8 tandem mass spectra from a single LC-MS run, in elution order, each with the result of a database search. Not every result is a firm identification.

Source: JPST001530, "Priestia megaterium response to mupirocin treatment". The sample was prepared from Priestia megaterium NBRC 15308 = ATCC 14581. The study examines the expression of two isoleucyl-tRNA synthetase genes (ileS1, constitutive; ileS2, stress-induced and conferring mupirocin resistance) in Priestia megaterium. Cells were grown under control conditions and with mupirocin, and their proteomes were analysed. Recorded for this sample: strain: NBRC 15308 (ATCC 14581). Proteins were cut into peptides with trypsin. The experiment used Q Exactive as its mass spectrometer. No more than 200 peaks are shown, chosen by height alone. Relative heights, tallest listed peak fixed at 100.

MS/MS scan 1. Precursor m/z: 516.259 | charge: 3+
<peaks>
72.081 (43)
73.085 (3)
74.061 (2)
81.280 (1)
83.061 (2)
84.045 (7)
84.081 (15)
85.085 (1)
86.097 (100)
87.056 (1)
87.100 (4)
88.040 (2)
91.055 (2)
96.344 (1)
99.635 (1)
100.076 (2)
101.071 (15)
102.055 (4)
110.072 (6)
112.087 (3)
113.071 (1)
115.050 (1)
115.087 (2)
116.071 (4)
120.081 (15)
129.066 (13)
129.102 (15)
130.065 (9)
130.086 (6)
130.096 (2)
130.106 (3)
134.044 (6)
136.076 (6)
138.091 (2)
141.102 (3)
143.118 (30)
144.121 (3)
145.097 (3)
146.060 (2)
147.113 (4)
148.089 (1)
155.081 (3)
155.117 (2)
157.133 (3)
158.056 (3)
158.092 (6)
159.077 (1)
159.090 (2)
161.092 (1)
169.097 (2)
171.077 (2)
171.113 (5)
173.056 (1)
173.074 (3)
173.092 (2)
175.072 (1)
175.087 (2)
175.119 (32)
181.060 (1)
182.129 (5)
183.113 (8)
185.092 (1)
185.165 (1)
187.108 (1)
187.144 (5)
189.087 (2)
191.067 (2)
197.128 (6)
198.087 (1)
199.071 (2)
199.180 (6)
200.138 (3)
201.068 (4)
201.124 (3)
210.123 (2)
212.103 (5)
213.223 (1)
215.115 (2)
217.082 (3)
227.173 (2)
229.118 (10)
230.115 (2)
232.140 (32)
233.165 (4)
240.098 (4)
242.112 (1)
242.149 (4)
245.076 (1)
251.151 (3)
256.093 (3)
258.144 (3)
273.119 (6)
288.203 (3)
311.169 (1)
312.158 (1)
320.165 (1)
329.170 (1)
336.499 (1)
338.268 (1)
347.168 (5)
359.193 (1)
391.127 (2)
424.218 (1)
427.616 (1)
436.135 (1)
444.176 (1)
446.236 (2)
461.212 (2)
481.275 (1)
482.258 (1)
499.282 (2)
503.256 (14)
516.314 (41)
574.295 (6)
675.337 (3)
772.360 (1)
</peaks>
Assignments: no assignments
Peptide matches: none found

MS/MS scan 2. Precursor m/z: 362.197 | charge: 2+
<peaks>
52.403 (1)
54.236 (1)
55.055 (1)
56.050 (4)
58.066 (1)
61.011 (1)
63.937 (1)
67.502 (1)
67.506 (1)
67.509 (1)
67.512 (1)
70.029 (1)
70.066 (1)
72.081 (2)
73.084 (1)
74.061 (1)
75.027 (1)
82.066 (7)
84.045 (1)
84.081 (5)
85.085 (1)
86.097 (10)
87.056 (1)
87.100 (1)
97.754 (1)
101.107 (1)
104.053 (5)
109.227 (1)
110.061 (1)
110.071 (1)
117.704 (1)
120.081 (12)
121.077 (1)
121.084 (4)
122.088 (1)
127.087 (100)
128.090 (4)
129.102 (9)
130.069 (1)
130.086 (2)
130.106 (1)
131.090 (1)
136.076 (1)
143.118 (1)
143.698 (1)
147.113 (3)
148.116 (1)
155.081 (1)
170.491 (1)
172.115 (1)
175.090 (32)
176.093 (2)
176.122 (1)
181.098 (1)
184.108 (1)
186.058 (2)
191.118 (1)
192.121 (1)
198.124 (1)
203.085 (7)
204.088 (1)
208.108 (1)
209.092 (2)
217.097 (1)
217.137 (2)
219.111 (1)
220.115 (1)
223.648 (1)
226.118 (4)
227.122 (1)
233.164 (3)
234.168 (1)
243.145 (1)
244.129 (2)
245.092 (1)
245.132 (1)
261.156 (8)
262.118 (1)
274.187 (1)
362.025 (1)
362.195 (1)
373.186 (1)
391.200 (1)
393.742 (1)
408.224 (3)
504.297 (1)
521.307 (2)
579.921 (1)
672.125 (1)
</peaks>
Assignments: no assignments
Peptide matches: unassigned

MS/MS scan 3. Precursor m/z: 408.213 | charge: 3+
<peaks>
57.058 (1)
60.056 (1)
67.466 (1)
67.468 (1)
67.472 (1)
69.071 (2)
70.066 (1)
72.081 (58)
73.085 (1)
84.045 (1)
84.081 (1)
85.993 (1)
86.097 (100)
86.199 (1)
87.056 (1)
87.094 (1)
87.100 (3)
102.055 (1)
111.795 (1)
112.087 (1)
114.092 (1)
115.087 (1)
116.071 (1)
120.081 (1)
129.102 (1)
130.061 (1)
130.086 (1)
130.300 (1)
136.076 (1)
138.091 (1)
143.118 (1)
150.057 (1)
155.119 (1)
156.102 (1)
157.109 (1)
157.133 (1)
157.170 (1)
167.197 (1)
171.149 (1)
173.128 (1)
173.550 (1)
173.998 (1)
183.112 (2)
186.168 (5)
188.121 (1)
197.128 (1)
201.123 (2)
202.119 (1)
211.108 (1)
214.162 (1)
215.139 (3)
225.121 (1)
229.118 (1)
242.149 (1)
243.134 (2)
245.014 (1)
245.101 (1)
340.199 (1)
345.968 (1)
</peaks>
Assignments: no assignments
Peptide matches: no peptide assigned

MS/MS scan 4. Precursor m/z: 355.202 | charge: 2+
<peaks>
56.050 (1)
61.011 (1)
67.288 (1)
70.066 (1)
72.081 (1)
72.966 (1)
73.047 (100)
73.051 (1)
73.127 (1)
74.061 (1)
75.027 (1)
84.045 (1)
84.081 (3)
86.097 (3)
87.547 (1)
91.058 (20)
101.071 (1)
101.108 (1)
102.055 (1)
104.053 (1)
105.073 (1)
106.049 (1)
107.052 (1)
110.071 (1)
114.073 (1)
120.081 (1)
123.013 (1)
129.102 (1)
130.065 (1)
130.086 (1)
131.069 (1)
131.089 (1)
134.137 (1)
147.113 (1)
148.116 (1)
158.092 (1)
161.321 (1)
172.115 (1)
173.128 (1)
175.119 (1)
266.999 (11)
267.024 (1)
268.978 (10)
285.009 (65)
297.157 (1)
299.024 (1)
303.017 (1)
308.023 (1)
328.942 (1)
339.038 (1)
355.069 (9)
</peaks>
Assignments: no assignments
Peptide matches: not identified

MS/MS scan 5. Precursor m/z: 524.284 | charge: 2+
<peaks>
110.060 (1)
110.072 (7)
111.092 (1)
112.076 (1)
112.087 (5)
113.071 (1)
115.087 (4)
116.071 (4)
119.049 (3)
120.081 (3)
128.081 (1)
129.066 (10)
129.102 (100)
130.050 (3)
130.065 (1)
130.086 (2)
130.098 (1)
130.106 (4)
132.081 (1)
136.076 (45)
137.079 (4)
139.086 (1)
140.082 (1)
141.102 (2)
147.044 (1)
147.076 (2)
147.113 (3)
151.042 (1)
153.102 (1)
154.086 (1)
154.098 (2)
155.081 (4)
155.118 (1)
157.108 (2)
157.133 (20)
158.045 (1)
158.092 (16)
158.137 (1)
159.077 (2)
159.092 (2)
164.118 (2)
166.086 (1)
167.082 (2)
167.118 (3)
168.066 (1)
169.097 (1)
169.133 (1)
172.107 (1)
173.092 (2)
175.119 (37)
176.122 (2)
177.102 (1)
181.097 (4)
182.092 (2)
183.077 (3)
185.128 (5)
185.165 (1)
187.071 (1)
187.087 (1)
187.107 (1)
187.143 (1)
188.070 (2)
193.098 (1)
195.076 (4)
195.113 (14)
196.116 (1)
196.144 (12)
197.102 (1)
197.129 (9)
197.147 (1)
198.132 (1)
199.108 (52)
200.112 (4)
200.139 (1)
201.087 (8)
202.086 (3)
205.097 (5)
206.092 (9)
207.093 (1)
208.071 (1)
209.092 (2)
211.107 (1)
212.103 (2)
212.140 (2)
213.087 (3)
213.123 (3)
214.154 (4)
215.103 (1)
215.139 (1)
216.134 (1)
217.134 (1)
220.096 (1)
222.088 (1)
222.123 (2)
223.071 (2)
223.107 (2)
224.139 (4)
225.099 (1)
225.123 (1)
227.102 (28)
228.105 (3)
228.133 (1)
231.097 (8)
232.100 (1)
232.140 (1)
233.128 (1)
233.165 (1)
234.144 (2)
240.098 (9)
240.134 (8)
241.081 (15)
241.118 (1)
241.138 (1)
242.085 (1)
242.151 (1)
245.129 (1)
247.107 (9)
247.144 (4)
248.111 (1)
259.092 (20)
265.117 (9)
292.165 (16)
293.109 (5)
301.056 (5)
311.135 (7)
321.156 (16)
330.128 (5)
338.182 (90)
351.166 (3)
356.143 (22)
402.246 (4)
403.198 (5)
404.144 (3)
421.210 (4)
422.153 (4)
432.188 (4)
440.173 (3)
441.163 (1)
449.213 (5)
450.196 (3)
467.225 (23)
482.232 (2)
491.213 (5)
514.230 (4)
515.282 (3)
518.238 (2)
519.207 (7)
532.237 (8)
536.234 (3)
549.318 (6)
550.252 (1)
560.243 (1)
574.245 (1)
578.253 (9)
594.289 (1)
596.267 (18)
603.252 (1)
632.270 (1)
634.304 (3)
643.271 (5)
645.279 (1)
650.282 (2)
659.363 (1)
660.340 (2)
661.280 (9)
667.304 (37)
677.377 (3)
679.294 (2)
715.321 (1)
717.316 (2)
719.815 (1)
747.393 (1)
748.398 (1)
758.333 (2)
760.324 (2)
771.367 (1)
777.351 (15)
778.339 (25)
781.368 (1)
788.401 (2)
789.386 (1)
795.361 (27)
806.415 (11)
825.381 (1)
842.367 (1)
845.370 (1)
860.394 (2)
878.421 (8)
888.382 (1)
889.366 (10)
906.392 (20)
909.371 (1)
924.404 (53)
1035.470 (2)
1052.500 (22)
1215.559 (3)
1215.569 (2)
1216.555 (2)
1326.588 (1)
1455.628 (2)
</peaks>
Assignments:
y1	175.119
y3	402.246
y4	549.318
y5	677.377
y6	806.415
b2	242.151
y1-H2O	157.108
y1-NH3	158.092
y5-NH3	660.340
y6-H2O	788.401
y6-NH3	789.386
b2-H2O	224.139
b2-NH3	225.123
a2	214.154
prec-H2O++	515.282
Imm-R-NH3	112.087
Imm-F	120.081
y1 isotope	176.122
Peptide matches:
- QIEQFINR	0.75

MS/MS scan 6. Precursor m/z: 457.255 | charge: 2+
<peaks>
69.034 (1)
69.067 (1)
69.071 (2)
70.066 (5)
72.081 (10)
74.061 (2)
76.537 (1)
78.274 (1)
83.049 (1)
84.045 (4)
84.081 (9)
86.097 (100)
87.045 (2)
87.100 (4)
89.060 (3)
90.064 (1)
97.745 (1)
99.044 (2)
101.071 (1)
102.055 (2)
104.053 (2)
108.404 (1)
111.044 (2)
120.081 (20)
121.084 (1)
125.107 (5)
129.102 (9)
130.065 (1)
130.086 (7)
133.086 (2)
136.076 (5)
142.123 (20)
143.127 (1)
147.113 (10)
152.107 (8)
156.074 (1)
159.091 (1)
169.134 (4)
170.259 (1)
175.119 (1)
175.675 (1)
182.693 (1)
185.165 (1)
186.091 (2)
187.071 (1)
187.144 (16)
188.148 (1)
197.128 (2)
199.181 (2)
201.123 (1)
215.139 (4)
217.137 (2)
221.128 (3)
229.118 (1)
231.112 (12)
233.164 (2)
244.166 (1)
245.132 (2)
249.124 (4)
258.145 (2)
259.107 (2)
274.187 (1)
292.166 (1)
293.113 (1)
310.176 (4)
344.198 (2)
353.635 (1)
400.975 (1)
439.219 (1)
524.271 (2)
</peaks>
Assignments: no assignments
Peptide matches: not identified

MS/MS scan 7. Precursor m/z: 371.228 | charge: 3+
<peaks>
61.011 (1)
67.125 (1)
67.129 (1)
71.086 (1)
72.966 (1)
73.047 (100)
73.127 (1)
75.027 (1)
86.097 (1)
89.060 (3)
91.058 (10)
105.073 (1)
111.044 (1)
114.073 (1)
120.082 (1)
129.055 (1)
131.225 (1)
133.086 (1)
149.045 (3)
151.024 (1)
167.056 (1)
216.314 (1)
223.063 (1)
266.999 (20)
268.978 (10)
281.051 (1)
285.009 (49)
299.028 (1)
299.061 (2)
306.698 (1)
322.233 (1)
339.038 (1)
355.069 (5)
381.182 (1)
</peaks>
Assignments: no assignments
Peptide matches: no peptide assigned

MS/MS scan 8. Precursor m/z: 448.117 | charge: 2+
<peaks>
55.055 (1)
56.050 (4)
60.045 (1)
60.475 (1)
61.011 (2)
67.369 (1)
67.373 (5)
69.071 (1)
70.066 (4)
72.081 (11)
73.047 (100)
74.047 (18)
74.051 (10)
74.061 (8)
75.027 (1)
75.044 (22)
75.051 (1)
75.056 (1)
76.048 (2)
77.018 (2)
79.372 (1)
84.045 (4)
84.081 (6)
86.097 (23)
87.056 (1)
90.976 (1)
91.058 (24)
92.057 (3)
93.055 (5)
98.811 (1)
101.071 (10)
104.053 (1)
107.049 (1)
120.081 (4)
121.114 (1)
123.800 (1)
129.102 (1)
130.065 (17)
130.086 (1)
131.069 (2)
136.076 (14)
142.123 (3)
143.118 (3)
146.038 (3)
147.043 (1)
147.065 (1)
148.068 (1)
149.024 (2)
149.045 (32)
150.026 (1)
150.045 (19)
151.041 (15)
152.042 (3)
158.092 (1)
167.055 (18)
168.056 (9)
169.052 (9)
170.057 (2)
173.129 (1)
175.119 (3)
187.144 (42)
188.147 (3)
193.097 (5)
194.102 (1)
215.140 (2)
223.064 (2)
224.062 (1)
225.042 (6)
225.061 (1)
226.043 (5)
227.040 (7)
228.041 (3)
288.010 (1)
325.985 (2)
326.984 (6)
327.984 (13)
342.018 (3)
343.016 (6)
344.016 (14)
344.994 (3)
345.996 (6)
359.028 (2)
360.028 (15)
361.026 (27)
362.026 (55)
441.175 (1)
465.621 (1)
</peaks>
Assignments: no assignments
Peptide matches: none found